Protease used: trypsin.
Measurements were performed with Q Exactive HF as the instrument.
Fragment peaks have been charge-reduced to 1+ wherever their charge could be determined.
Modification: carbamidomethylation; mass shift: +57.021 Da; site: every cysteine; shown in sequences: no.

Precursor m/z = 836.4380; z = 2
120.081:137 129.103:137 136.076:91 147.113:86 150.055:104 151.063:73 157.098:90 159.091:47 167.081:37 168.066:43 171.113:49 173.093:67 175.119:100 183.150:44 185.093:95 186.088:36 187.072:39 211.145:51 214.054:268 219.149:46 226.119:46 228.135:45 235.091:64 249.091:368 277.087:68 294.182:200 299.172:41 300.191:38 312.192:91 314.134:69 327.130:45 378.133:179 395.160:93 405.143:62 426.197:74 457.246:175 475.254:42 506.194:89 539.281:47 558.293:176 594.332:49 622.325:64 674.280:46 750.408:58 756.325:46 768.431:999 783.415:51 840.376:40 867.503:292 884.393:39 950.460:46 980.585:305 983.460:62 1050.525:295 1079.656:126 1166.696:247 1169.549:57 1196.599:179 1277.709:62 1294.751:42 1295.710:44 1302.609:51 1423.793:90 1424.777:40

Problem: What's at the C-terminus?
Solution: It is lysine (K).

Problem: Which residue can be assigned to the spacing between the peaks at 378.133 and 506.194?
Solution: The gap amounts to 128.061; the matching residue is glutamine (Q) at residue mass 128.059.

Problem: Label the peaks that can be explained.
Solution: 147.113 = y1+ +K | 294.182 = y2+ +F | 457.246 = y3+ +Y | 558.293 = y4+ +T | 768.431 = y6+ +PL | 867.503 = y7+ +V | 980.585 = y8+ +I | 1079.656 = y9+ +V | 1166.696 = y10+ +S | 1294.751 = y11+ +Q | 1423.793 = y12+ +E | 249.091 = b2+ +TM[Oxidation] | 378.133 = b3+ +E | 506.194 = b4+ +Q | 129.103 = y1-H2O+ | 1277.709 = y11-NH3+ | 185.093 = b2-CH4SO+ | 314.134 = b3-CH4SO+ | 674.280 = b6-H2O+ | 183.150 = int PL-CO | 211.145 = int PL | 277.087 = int M[Oxidation]E | 300.191 = int SVI | 312.192 = int PLT | 405.143 = int M[Oxidation]EQ | 475.254 = int PLTY | 622.325 = int PLTYF | 120.081 = imm(F) | 136.076 = imm(Y)

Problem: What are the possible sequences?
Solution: TM[Oxidation]EQSVIVPLTYFK, probability 99%

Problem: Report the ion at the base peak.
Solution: m/z 768.431 represents y6+, namely the last 6 residues (PLTYFK), charge 1+.

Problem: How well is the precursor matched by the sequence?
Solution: m/z calculated: 836.4367. Resulting error: +1.5 ppm.

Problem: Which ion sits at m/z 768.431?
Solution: For m/z 768.431, the assignment is y6+: the last 6 residues (PLTYFK), charge 1+.